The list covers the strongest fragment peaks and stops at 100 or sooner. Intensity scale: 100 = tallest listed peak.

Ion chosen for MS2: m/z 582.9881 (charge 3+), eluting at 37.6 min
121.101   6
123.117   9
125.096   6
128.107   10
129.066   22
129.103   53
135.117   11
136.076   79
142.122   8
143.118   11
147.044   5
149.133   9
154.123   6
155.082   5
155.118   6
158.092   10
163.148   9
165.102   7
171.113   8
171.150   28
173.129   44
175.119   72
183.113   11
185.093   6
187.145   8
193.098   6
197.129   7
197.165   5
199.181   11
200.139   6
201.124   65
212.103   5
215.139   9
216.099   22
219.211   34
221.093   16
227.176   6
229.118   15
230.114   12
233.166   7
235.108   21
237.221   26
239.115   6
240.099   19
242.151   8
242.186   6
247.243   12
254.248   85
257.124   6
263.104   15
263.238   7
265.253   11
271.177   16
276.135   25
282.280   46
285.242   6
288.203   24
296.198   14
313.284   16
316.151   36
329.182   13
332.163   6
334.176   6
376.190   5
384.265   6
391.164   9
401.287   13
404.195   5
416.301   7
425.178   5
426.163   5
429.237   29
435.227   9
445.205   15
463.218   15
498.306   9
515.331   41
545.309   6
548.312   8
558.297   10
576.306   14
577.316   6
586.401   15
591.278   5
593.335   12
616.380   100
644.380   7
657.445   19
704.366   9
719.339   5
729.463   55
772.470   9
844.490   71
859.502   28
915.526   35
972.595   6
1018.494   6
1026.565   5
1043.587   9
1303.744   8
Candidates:
- ISLDFQQADITNILR	almost certain
Modifications: none; Elemental formula: C77H127N21O25; Theoretical neutral mass: 1745.9312 Da; Mass error: +6.4 ppm; Intensity explained: 44%; From protein: Putative Type IV pili biogenesis protein PilQ (NITMOv2_1246, A0A0K2G9X9); Organism: Nitrospira moscoviensis; Neutral mass: 1745.942 Da
Explained peaks: 158.092 y1-NH3 | 173.129 a2 | 175.119 y1 | 183.113 b2-H2O | 201.124 b2 | 271.177 y2-NH3 | 288.203 y2 | 296.198 b3-H2O | 316.151 internal-SLD | 329.182 internal-ITN | 376.190 internal-LDF | 384.265 y3-NH3 | 391.164 internal-DFQ | 401.287 y3 | 404.195 internal-FQQ | 429.237 b4 | 463.218 internal-SLDF | 498.306 y4-NH3 | 515.331 y4 | 548.312 a5 | 558.297 b5-H2O | 576.306 b5 | 577.316 precursor-NH3+++ | 616.380 y5 | 704.366 b6 | 729.463 y6 | 844.490 y7 | 915.526 y8 | 1018.494 b9 | 1026.565 y9-NH3 | 1043.587 y9

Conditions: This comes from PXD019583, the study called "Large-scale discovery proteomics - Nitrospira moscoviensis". The sample was obtained from Nitrospira moscoviensis. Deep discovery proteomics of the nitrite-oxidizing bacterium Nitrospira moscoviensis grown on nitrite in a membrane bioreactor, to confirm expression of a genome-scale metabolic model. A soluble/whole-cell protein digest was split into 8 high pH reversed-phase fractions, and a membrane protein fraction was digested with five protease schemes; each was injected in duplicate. Recorded for this sample: strain: M-1; genome: NZ_CP011801.1; material: cells; medium: NOB mineral salts medium with nitrite; setting: membrane bioreactor, steady state; extract: membrane protein fraction (DDM solubilised). The peptides come from proteins digested with trypsin. Instrument used: Q Exactive.